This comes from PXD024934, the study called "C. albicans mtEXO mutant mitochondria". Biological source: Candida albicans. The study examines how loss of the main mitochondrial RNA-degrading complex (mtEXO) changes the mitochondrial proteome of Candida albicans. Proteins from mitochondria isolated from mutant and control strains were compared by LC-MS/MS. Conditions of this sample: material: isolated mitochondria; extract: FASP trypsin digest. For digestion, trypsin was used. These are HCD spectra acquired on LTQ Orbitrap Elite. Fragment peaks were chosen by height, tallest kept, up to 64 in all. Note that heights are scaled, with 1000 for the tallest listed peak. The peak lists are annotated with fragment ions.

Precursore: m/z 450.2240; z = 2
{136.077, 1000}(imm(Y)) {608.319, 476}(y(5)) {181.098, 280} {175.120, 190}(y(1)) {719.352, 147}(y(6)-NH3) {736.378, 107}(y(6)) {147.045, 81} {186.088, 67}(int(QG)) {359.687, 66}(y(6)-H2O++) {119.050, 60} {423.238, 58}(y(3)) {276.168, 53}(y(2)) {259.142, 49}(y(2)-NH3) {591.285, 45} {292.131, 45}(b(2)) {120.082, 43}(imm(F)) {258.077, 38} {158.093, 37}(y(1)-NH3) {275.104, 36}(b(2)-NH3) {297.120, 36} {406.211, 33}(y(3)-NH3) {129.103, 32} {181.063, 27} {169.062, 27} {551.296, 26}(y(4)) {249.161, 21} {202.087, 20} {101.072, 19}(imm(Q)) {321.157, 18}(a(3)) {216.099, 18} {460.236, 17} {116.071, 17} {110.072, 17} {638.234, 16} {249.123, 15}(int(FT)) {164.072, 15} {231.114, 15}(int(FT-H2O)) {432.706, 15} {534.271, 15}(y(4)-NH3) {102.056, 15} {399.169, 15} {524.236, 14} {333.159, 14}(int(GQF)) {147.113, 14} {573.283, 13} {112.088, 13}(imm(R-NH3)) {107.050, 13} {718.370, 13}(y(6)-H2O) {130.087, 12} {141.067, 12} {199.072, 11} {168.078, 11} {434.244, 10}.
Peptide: YQGQFTR
Reliability: 0.99
Next best: none close
Elemental formula: C40H58N12O12
Theoretical neutral mass: 898.4297 Da
Error: +4.1 ppm
Intensity explained: 73%
Backbone bonds with an ion: 6 of 6
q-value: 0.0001